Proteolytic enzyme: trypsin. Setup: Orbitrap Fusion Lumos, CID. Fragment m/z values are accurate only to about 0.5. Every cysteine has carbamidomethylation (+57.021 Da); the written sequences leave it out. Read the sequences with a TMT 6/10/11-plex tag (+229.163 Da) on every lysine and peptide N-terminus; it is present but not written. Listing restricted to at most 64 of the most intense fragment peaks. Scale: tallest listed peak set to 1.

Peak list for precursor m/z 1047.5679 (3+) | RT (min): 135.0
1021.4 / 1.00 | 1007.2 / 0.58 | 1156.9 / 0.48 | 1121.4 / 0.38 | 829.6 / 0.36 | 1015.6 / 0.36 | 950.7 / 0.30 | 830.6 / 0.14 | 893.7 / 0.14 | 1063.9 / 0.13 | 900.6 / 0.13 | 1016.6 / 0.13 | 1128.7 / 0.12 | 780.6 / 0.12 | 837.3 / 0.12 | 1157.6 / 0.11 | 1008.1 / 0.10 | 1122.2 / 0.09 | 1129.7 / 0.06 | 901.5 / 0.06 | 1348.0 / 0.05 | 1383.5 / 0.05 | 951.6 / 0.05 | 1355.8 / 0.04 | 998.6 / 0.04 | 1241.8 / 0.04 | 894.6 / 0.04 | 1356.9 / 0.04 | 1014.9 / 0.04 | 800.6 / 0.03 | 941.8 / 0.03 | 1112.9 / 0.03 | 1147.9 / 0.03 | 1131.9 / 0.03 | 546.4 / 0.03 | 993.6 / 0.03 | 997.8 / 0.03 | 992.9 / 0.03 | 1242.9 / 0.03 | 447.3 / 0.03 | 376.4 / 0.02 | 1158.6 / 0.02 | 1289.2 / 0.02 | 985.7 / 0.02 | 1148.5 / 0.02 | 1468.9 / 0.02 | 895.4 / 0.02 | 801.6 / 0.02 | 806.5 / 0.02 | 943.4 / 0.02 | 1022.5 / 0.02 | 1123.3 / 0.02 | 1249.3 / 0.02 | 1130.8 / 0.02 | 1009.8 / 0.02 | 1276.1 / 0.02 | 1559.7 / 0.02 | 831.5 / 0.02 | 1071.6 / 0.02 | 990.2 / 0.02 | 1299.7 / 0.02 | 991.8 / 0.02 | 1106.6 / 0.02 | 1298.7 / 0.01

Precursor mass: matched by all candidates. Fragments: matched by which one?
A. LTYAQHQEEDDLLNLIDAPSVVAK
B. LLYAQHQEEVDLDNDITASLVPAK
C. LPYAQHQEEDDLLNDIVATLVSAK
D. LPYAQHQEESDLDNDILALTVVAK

A = LTYAQHQEEDDLLNLIDAPSVVAK. b and y ions matched in the spectrum: 24 for A, 11 for B, 6 for C and 7 for D.

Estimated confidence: 0.99
Fragment matches: 1007.2 b(15)^2 | 1156.9 b(18)^2 | 1121.4 b(17)^2 | 829.6 y(6) | 1015.6 y(8) | 950.7 b(14)^2 | 830.6 y(6) 13C | 893.7 b(13)^2 | 1063.9 b(16)^2 | 900.6 y(7) | 1016.6 y(8) 13C | 1128.7 y(9) | 780.6 b(11)^2 | 837.3 b(12)^2 | 1129.7 y(9) 13C | 901.5 y(7) 13C | 1348.0 b(22)^2 | 1383.5 b(23)^2 | 1355.8 y(11) | 1241.8 y(10) | 1356.9 y(11) 13C | 546.4 y(3) | 1242.9 y(10) 13C | 447.3 y(2) | 376.4 y(1) | 1289.2 b(21)-18^2 | 1468.9 y(12) | 806.5 b(5) | 1559.7 b(11) | 1071.6 b(7)